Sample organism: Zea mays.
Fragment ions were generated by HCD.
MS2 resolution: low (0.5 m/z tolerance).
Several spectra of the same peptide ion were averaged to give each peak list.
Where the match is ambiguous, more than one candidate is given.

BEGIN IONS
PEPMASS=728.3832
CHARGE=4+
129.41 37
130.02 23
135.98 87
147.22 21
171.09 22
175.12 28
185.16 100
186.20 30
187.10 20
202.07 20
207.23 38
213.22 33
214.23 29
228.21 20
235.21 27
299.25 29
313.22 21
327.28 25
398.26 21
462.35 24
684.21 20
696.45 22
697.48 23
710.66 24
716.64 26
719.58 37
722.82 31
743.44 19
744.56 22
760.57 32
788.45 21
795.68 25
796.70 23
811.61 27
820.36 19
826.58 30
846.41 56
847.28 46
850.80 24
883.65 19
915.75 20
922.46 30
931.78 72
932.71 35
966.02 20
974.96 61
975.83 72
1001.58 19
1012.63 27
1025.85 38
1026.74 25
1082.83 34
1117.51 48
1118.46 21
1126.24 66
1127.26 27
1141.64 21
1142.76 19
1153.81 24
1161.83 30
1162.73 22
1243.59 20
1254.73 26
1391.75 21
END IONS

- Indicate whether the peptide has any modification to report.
  No modification to report.

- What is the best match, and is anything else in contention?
  VLGGVYASNTSGITAQHLEWVHQTTLK
Conf.: 99%

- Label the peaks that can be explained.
  y1 at 147.22 | y4 at 462.35 | y7 at 826.58 | y8 at 1012.63 | y9 at 1141.64 | y10 at 1254.73 | y14++ at 846.41 | y16++ at 931.78 | y17++ at 974.96 | y18++ at 1025.85 | y18+++ at 684.21 | y19++ at 1082.83 | y20++ at 1126.24 | y21++ at 1161.83 | y22++ at 1243.59 | b2 at 213.22 | b4 at 327.28 | b16++ at 760.57 | y1-NH3 at 130.02 | y17-H2O++ at 966.02 | a2 at 185.16 | a4 at 299.25 | a5 at 398.26 | b15++ or y11++ at 696.45 | b26+++ or y16-H2O++ at 922.46 | y11 or b15 at 1391.75 | immonium Y at 135.98 | y9 iso1 at 1142.76

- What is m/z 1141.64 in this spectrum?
  m/z 1141.64 is labelled y9, which refers to the last 9 residues (EWVHQTTLK), charge 1+.

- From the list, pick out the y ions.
  y1, y4, y7, y8, y9, y10, y14, y16, y17, y18, y19, y20, y21 and y22.

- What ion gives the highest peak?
  m/z: 185.16 | Ion: a2 | Description: the first 2 residues (VL), charge 1+, minus CO